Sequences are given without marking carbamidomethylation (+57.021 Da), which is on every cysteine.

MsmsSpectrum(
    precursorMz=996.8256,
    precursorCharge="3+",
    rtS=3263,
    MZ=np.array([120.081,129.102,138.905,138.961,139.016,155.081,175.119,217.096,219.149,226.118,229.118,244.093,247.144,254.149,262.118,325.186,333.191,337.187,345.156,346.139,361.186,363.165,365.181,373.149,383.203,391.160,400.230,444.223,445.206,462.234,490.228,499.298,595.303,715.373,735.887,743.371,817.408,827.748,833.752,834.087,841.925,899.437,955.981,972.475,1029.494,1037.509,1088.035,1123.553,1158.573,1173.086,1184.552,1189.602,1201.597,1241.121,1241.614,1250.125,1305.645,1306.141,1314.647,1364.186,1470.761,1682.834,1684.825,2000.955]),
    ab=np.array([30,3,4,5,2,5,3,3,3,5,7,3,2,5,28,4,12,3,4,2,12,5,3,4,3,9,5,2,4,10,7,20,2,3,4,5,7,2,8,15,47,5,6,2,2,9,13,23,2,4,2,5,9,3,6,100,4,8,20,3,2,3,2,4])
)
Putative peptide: GGFVEPGVATYLDPDRGVSVEQTDVPGAR - confident, 98%
PTMs: none
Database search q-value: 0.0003
Source protein: SMP domain-containing protein (HID58_011651, A0ABQ8DYU9)
Taxon: Brassica napus
Precursor neutral mass: 2987.455 Da
Order taken from the database: G1-F3, P14-D15, R16-V18, S19-V20, E21-Q22, T23-D24, P26-A28
Peak identities: imm(F) at 120.081, int PG at 155.081, y(1) at 175.119, int FV-CO at 219.149, int PGA at 226.118, int VE at 229.118, int FV at 247.144, int PGV at 254.149, b(3) at 262.118, int PGVA at 325.186, a(4) at 333.191, b(4) at 361.186, y(4)-NH3 at 383.203, y(4) at 400.230, a(5) at 462.234, b(5) at 490.228, y(5) at 499.298, y(7) at 715.373, y(14)²⁺ at 735.887, b(8) at 743.371, y(16)²⁺ at 841.925, y(17)²⁺ at 899.437, y(18)²⁺ at 955.981, y(9) at 972.475, y(19)²⁺ at 1037.509, y(20)²⁺ at 1088.035, y(21)²⁺ at 1123.553, y(11) at 1158.573, y(22)²⁺ at 1173.086, y(23)²⁺ at 1201.597, y(24)-H2O²⁺ at 1241.121, y(24)-NH3²⁺ at 1241.614, y(24)²⁺ at 1250.125, y(25)-H2O²⁺ at 1305.645, y(25)-NH3²⁺ at 1306.141, y(26)²⁺ at 1364.186, y(14) at 1470.761, y(16) at 1682.834

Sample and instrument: Recorded for this sample: organism: Brassica napus; material: rapeseed protein isolate; extract: alkaline extraction, acid precipitation, soluble at pH 7.2, ultrafiltration 3 kDa. Digestion: trypsin. Fragment spectra were generated by HCD and measured on Orbitrap Exploris 480.